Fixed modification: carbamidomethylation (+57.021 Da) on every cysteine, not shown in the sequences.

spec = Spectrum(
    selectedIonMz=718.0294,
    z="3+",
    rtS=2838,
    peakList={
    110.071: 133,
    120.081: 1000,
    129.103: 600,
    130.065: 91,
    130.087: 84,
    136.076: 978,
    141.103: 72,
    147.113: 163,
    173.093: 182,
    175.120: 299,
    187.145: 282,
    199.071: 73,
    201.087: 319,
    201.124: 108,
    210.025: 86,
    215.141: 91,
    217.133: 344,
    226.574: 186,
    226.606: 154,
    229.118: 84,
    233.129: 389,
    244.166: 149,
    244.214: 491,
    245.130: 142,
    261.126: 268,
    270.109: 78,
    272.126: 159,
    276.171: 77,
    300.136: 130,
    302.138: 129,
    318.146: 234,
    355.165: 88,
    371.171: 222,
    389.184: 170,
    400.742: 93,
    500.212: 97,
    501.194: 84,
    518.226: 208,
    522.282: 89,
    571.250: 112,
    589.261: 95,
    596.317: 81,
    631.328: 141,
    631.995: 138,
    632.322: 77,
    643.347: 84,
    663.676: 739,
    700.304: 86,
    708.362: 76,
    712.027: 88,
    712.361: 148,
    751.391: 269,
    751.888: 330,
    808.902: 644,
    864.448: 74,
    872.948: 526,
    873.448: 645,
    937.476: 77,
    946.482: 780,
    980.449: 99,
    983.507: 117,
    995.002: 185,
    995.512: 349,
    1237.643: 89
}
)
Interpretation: YPFKDSEIENELNELRR (almost certain)
Modifications: none
Calculated mass: 2151.0596 Da
Backbone bonds with an ion: 9 of 16
What each peak is:
120.081  immonium F
136.076  immonium Y
175.120  y1
217.133  internal PF-CO
233.129  a2
245.130  internal PF
261.126  b2
276.171  internal FK
400.742  y6²⁺
522.282  y8²⁺
631.328  y15³⁺
643.347  y10²⁺
663.676  y16³⁺
712.027  prec-H2O³⁺
712.361  prec-NH3³⁺
751.391  y12²⁺
751.888  y12²⁺ isotope
808.902  y13²⁺
864.448  y14-NH3²⁺
872.948  y14²⁺
873.448  y14²⁺ isotope
937.476  y15-H2O²⁺
946.482  y15²⁺
995.002  y16²⁺
995.512  y16²⁺ isotope

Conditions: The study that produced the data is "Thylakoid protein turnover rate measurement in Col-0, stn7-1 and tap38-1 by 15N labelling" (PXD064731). The sample originates from Arabidopsis thaliana. Sample details: strain: Col-0; genotype: wild type; treatment: 15N metabolic labelling. Protease used: trypsin. The mass spectrometer used was Orbitrap Exploris 240, with HCD as the fragmentation method.